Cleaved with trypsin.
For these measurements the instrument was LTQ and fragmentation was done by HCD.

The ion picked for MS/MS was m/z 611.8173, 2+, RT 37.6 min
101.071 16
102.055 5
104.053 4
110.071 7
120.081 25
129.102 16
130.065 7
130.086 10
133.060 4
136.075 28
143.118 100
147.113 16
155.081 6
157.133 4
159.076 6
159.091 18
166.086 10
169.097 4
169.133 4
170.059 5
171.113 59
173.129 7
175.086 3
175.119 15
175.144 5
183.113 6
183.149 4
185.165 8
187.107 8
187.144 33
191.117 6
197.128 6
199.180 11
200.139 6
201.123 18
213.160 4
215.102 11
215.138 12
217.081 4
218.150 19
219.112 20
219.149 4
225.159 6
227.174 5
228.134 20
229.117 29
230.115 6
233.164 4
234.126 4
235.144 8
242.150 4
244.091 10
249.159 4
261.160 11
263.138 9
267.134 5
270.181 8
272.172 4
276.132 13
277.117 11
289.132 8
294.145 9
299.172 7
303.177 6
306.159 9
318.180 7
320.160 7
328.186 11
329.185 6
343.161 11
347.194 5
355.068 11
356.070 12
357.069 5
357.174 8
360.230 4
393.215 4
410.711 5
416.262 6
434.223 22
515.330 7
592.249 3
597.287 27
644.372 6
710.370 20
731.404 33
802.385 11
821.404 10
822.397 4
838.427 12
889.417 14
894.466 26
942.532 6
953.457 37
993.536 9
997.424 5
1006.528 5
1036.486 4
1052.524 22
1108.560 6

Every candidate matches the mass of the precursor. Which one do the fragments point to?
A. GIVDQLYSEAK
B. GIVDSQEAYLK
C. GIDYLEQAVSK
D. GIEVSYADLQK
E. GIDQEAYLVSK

A: GIVDQLYSEAK. Matched b and y ion counts: 11 for A, 6 for B, 3 for C, 3 for D and 3 for E.

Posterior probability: 99%
Assignments: 101.071 is imm(Q), 102.055 is imm(E), 129.102 is y1-H2O, 130.086 is y1-NH3, 136.075 is imm(Y), 143.118 is a2, 147.113 is y1, 171.113 is b2, 200.139 is y2-H2O, 201.123 is y2-NH3, 218.150 is y2, 270.181 is b3, 328.186 is internal-IVD, 329.185 is y3-H2O, 343.161 is internal-VDQ, 347.194 is y3, 357.174 is internal-DQL, 410.711 is y7-H2O(2+), 434.223 is y4, 597.287 is y5, 710.370 is y6, 821.404 is y7-NH3, 838.427 is y7, 953.457 is y8, 1052.524 is y9